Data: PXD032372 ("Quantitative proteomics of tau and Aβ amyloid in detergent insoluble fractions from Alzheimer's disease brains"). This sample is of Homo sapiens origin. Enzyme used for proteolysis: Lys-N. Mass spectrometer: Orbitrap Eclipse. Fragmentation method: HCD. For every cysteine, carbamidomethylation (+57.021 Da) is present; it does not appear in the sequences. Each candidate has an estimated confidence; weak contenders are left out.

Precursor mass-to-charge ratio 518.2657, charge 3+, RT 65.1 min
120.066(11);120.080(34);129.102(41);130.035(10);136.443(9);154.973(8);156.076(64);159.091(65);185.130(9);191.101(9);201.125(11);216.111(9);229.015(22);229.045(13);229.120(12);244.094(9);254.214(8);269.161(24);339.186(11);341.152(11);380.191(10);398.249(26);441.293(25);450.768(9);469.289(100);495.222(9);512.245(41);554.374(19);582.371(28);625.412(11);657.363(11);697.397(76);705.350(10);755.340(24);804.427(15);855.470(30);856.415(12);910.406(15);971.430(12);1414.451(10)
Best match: RLQALDTGWNELH [firm]
Modified residues: none | Formula: C68H105N21O21 | Calculated monoisotopic mass: 1551.7794 Da | Share of listed intensity explained: 67% | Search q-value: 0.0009 | From protein: Spectrin beta chain, non-erythrocytic 1 (SPTBN1, Q01082) | Protein positions: 1143-1155 | Species: Homo sapiens | Termini: one end was not made by the enzyme | Residues whose order the peaks leave open: R1-Q3, N10-E11
Peak assignments: 469.289 b4 | 697.397 b6 | 159.091 imm(W) | 156.076 y1 | 512.245 y4 | 855.470 b8 | 582.371 b5 | 398.249 b3 | 441.293 a4 | 755.340 y6 | 269.161 y2 | 554.374 a5 | 971.430 y8 | 229.120 int LD | 341.152 y5-NH3²⁺ | 380.191 y3-H2O | 244.094 int NE | 495.222 y4-NH3 | 185.130 int AL